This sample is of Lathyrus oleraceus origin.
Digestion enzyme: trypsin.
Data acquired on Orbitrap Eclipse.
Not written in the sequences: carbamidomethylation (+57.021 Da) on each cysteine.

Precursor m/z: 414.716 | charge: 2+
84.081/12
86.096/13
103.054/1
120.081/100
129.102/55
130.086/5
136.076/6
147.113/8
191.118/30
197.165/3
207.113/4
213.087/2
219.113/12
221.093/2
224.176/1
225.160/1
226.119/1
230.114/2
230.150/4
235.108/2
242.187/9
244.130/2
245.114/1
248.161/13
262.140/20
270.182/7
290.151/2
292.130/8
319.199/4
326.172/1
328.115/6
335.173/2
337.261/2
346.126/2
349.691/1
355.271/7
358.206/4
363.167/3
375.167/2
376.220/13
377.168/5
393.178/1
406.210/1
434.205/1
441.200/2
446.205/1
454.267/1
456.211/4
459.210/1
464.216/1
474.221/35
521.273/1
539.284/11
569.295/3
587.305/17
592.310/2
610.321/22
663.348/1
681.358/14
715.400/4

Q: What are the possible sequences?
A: FAAYGATK
Chance of being right: 99%

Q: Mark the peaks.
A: 147.113 is y1, 248.161 is y2, 319.199 is y3, 376.220 is y4, 539.284 is y5, 610.321 is y6, 681.358 is y7, 219.113 is b2, 290.151 is b3, 129.102 is y1-18, 130.086 is y1-17, 230.150 is y2-18, 358.206 is y4-18, 521.273 is y5-18, 592.310 is y6-18, 663.348 is y7-18, 191.118 is a2, 207.113 is internal AY-28, 221.093 is internal YG, 230.114 is internal GAT, 235.108 is internal AY, 292.130 is internal AYG, 363.167 is internal AAYG, 393.178 is internal YGAT, 84.081 is imm K-17, 120.081 is imm F, 136.076 is imm Y
Probable co-eluting peptide: IKIPDDK [z=2] - 242.187 is b2, 262.140 is y2, 355.271 is b3, 377.168 is y3, 474.221 is y4, 587.305 is y5, 715.400 is y6